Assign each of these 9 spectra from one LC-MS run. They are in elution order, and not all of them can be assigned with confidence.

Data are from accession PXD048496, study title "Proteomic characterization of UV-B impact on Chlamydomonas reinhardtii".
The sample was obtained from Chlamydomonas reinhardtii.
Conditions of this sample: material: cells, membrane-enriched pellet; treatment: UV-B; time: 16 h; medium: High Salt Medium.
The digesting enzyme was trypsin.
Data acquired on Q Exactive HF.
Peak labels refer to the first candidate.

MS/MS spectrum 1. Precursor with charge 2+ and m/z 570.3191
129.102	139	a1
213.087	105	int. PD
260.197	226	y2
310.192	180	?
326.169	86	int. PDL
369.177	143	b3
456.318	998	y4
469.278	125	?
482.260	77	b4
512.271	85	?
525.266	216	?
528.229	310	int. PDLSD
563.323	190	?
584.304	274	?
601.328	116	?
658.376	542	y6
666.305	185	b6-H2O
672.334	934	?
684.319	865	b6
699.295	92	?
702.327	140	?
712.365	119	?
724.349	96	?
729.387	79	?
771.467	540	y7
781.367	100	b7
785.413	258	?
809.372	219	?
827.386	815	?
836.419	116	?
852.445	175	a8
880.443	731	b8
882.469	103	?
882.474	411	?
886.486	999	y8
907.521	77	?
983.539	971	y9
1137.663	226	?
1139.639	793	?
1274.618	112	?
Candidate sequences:
1) (+27.99)-KPDLSDPVLK (confidence 0.90)
Molecular formula: C51H86N12O17; Precursor mass error: +0.2 ppm; Explained intensity: 55%; Bond coverage: 7 of 9; Protein's organism: Chlamydomonas reinhardtii; Observed mass: 1138.624 Da

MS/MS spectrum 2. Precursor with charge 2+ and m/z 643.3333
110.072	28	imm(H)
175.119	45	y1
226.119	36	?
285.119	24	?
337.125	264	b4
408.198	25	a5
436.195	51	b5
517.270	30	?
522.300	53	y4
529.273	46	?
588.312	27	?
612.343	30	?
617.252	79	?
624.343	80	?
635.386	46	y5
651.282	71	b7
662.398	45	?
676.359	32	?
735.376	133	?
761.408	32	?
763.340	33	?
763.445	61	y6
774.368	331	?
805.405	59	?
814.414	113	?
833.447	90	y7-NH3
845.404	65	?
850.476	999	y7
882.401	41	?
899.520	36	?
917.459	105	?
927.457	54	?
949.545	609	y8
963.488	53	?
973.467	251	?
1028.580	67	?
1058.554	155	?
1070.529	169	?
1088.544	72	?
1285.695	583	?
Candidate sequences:
1) (+27.99)-GGGHVSQIYALR (confidence 0.80)
2) another sequence or form (confidence 0.20)
Observed mass: 1284.652 Da

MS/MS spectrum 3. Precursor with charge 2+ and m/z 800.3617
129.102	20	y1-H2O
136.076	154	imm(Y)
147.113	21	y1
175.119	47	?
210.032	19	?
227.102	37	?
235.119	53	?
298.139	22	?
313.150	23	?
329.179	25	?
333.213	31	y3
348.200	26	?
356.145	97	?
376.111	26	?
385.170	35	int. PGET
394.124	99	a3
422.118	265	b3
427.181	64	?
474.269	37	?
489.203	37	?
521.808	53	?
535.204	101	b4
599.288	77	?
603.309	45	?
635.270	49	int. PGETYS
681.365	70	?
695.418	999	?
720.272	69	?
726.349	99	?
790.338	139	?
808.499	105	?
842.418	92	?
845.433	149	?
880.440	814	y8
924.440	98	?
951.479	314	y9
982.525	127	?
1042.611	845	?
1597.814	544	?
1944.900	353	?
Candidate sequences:
1) (+27.99)-DDYLNAPGETYSVK (confidence 0.35)
2) another sequence or form (confidence 0.65)
Observed mass: 1598.709 Da

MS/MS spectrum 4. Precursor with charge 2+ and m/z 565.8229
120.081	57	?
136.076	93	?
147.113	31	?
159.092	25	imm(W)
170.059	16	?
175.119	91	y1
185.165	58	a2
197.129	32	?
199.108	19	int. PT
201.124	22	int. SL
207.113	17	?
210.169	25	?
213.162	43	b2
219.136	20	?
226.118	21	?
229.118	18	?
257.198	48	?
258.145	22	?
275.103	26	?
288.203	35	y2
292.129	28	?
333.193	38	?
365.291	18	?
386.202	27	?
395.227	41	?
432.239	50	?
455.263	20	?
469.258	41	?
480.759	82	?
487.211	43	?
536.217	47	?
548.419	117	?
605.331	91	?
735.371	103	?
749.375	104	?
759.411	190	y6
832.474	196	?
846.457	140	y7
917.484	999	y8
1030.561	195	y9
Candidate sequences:
1) VLASPTWSLR with an M+1 precursor (confidence 0.99)
Molecular formula: C52H84N14O14; Explained intensity: 55%; Bond coverage: 6 of 9; Protein's organism: Chlamydomonas reinhardtii; Observed mass: 1129.631 Da (M+1 peak)

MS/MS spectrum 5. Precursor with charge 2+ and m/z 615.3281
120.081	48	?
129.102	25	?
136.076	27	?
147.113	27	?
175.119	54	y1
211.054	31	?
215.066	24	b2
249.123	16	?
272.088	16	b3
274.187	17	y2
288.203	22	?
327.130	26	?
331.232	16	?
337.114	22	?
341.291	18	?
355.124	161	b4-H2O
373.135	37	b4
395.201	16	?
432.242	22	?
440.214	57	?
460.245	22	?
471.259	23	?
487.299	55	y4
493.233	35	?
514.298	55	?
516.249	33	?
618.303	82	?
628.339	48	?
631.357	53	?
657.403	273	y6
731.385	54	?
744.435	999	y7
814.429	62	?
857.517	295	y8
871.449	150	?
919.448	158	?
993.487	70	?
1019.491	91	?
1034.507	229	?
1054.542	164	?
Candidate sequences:
1) (+27.99)-DAGTISGLNVVR (confidence 0.85)
2) another sequence or form (confidence 0.15)
Molecular formula: C51H88N16O19; Precursor mass error: +0.4 ppm; Explained intensity: 53%; Bond coverage: 8 of 11; Observed mass: 1228.642 Da

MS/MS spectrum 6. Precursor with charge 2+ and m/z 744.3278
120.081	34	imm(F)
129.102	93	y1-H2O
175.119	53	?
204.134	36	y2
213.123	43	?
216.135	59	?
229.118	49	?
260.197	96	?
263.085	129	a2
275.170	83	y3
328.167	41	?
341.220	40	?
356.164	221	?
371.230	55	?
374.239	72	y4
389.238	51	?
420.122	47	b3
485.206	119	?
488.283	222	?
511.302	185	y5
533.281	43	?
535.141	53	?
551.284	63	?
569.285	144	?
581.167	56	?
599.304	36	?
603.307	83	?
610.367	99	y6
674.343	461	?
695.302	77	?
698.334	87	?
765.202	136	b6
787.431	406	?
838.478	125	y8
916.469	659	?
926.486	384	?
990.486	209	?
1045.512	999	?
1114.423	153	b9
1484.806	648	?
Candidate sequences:
1) C(+39.99)FEDDDIVHVAGK (confidence 0.70)
2) another sequence or form (confidence 0.30)
Observed mass: 1486.641 Da

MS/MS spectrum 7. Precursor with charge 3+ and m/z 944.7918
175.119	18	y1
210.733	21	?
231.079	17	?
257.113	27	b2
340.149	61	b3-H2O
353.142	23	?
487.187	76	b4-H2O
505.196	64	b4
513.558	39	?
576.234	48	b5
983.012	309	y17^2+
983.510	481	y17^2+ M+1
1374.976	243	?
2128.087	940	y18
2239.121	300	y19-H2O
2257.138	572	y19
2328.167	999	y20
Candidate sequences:
1) (+27.99)-EVTM(+15.99)AEYNATPLVYLQSPDRHPTR (confidence 0.40)
2) another sequence or form (confidence 0.60)
Observed mass: 2831.354 Da

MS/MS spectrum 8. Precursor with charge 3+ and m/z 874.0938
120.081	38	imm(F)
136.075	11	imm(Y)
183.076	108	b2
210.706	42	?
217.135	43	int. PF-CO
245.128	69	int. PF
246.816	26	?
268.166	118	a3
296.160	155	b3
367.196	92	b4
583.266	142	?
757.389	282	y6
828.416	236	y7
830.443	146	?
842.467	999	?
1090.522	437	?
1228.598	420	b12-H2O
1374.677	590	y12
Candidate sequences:
1) (+27.99)-GPLANLDEHLASPFTSNAFTYAQK (confidence 0.40)
2) another sequence or form (confidence 0.60)
Observed mass: 2619.260 Da

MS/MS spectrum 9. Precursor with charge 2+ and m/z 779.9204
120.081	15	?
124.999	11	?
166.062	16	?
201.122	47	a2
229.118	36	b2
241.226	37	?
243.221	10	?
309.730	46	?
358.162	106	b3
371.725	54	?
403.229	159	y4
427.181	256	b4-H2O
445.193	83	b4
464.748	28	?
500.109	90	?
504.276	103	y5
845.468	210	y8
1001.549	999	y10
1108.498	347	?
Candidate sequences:
1) (+27.99)-SLESIGVDILTGQAK (confidence 0.85)
2) another sequence or form (confidence 0.15)
Molecular formula: C67H115N17O25; Precursor mass error: +0.8 ppm; Explained intensity: 75%; Bond coverage: 7 of 14; Protein's organism: Chlamydomonas reinhardtii; Observed mass: 1557.826 Da